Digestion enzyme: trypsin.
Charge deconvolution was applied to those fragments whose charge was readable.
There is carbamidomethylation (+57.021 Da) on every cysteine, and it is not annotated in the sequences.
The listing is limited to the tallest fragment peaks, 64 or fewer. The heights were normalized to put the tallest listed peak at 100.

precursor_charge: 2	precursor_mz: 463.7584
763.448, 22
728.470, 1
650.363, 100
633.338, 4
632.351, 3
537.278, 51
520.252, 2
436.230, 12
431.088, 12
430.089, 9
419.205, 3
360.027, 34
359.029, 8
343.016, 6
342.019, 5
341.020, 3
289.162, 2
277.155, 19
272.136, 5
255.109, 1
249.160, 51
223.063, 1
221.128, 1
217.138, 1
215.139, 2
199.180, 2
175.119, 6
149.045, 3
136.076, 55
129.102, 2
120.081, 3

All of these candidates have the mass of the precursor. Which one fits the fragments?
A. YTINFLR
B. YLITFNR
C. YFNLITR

YLITFNR, labeled B.

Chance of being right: 99%
Assignments: 120.081 -> F immonium | 136.076 -> Y immonium | 175.119 -> y1 | 215.139 -> internal IT | 249.160 -> a2 | 272.136 -> y2-NH3 | 277.155 -> b2 | 289.162 -> y2 | 419.205 -> y3-NH3 | 436.230 -> y3 | 520.252 -> y4-NH3 | 537.278 -> y4 | 632.351 -> y5-H2O | 633.338 -> y5-NH3 | 650.363 -> y5 | 763.448 -> y6